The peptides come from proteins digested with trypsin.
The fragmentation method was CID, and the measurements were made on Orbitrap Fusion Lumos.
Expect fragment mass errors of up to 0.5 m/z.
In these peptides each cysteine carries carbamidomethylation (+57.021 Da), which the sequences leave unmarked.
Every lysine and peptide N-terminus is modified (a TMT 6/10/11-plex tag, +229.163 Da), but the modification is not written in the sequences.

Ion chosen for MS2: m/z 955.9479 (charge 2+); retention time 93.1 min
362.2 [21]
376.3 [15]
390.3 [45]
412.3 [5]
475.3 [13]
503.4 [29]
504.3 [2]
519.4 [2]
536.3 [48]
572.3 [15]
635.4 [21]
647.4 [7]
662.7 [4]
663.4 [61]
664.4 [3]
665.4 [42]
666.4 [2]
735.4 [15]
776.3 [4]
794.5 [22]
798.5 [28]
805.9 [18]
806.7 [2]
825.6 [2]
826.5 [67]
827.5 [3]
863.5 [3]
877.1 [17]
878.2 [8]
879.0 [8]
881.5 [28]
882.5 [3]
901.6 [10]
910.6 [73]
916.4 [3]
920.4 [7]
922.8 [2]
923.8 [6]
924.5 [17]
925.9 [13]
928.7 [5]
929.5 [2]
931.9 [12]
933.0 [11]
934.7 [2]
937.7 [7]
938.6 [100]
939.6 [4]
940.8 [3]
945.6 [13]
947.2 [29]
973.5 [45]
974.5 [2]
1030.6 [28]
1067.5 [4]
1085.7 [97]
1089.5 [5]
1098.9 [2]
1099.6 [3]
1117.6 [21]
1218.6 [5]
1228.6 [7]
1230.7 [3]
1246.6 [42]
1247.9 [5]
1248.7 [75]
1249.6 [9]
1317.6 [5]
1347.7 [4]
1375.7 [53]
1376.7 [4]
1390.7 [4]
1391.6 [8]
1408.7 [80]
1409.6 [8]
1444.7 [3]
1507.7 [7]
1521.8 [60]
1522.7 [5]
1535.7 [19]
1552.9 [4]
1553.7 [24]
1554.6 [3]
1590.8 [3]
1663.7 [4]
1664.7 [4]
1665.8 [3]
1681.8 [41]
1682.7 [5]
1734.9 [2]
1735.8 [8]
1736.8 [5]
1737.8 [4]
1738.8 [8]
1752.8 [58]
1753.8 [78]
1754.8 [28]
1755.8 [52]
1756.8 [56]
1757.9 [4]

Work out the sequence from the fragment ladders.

The precursor at m/z 955.9479 with charge 2+ has a neutral mass of 1909.881 Da.

For the y series, read from the C-terminus and start from water plus a proton (19.018):
y1 376.3: +357.3 = K(+229.16)
y2 536.3: +160.0 = C(+57.02)
y3 665.4: +129.1 = E
y4 794.5: +129.1 = E
y5 881.5: +87.0 = S
y6 938.6: +57.1 = G
y7 1085.7: +147.1 = F
y8 1248.7: +163.0 = Y
y9 1408.7: +160.0 = C(+57.02)
y10 1521.8: +113.1 = L/I
Taking the last y ion from MH+ leaves 389.1 = C(+57.02) with the terminal +229.16

b ions: N-terminus first, starting mass one proton (1.007):
b1 390.3: +389.3 = C(+57.02) with the terminal +229.16
b2 503.4: +113.1 = L/I
b3 663.4: +160.0 = C(+57.02)
b4 826.5: +163.1 = Y
b5 973.5: +147.0 = F
b6 1030.6: +57.1 = G
b7 1117.6: +87.0 = S
b8 1246.6: +129.0 = E
b9 1375.7: +129.1 = E
b10 1535.7: +160.0 = C(+57.02)
The gap from the last b ion to the whole peptide (MH+, less water) is 357.2, which corresponds to K(+229.16)

Record: peptide CLCYFGSEECK, matched; mass 1909.878 Da, calculated. The mass differences alone cannot distinguish L from I.

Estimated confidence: very strong
Labelled peaks: [(938.6, "y6+"), (1085.7, "y7+"), (1408.7, "y9+"), (1248.7, "y8+"), (826.5, "b4+"), (663.4, "b3+"), (1521.8, "y10+"), (1375.7, "b9+"), (536.3, "y2+"), (973.5, "b5+"), (390.3, "b1+"), (1246.6, "b8+"), (665.4, "y3+"), (503.4, "b2+"), (947.2, "parent-H2O++"), (798.5, "a4+"), (881.5, "y5+"), (1030.6, "b6+"), (794.5, "y4+"), (635.4, "a3+"), (362.2, "a1+"), (1117.6, "b7+"), (1535.7, "b10+"), (376.3, "y1+"), (475.3, "a2+"), (1249.6, "y8+ isotope"), (1391.6, "y9-NH3+"), (1409.6, "y9+ isotope"), (647.4, "y3-H2O+"), (1228.6, "b8-H2O+"), (1507.7, "a10+"), (920.4, "y6-H2O+"), (1218.6, "a8+"), (1522.7, "y10+ isotope"), (1347.7, "a9+"), (939.6, "y6+ isotope"), (1376.7, "b9+ isotope"), (1067.5, "y7-H2O+"), (1390.7, "y9-H2O+"), (827.5, "b4+ isotope"), (664.4, "b3+ isotope"), (863.5, "y5-H2O+"), (1099.6, "b7-H2O+"), (1230.7, "y8-H2O+"), (882.5, "y5+ isotope"), (974.5, "b5+ isotope"), (519.4, "y2-NH3+"), (666.4, "y3+ isotope"), (504.3, "b2+ isotope")]